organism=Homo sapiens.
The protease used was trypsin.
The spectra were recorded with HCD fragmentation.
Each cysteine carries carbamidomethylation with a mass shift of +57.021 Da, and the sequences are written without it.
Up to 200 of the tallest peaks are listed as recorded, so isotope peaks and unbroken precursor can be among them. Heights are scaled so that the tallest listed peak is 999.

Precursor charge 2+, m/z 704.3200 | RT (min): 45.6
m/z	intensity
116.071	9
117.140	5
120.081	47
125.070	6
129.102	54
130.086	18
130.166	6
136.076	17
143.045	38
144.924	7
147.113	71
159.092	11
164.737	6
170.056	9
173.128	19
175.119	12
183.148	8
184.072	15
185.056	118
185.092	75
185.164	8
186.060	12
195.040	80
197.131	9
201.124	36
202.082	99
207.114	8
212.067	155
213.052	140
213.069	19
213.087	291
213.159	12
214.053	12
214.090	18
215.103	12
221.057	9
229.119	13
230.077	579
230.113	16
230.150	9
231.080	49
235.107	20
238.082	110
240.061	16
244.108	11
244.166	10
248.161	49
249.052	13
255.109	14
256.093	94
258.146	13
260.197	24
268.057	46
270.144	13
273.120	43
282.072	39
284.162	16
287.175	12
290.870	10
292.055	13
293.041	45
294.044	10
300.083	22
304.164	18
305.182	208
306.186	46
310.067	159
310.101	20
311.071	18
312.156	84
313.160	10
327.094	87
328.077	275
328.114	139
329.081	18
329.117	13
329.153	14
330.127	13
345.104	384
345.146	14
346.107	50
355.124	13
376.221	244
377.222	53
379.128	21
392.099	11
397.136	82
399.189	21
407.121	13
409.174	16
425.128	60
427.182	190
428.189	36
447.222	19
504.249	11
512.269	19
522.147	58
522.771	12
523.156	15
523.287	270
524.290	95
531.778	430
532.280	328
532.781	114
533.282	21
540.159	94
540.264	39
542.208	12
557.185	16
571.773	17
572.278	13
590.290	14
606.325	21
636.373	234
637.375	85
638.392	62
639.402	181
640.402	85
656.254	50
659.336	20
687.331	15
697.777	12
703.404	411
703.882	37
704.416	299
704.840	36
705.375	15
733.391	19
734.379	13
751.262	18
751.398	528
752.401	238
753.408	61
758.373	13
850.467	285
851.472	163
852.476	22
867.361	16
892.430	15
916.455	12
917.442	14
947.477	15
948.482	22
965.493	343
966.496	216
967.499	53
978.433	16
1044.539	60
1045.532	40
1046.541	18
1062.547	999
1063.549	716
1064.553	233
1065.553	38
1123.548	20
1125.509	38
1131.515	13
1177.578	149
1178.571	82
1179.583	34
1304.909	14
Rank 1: DNDPDVDLFAGTK picked at isotope +1 [very likely, 90%]
PTMs: none
Molecular formula: C60H91N15O24
Explained intensity: 75%
Residues whose order the peaks leave open: D1-N2
Labelled peaks:
147.113,y1
248.161,y2
305.182,y3
376.221,y4
523.287,y5
636.373,y6
751.398,y7
850.467,y8
965.493,y9
1062.547,y10
531.778,y10^2
1177.578,y11
230.077,b2
345.104,b3
557.185,b5
656.254,b6
129.102,y1-H2O
130.086,y1-NH3
230.150,y2-H2O
287.175,y3-H2O
733.391,y7-H2O
734.379,y7-NH3
947.477,y9-H2O
1044.539,y10-H2O
522.771,y10-H2O^2
212.067,b2-H2O
213.052,b2-NH3
327.094,b3-H2O
328.077,b3-NH3
425.128,b4-NH3
540.159,b5-NH3
202.082,a2
185.092,int(DP-CO)
201.124,int(DL-CO)
213.087,int(DP)
215.103,int(DV)
229.119,int(DL)
230.113,int(AGT)
312.156,int(PDV)
328.114,int(DPD)
330.127,int(DVD)
427.182,int(DPDV)
447.222,int(DLFA)
540.264,int(PDVDL)
687.331,int(PDVDLF)
120.081,F immonium
213.069,b2-H2O 13C
214.090,int(DP) 13C
231.080,b2 13C
306.186,y3 13C
313.160,int(PDV) 13C
329.081,b3-NH3 13C
329.117,int(DPD) 13C
346.107,b3 13C
377.222,y4 13C
428.189,int(DPDV) 13C
524.290,y5 13C
532.280,y10^2 13C
532.781,y10^2 13C2
533.282,y10^2 13C3
637.375,y6 13C
752.401,y7 13C
753.408,y7 13C2
851.472,y8 13C
852.476,y8 13C2
948.482,y9-H2O 13C
966.496,y9 13C
967.499,y9 13C2
1063.549,y10 13C
1064.553,y10 13C2
1065.553,y10 13C3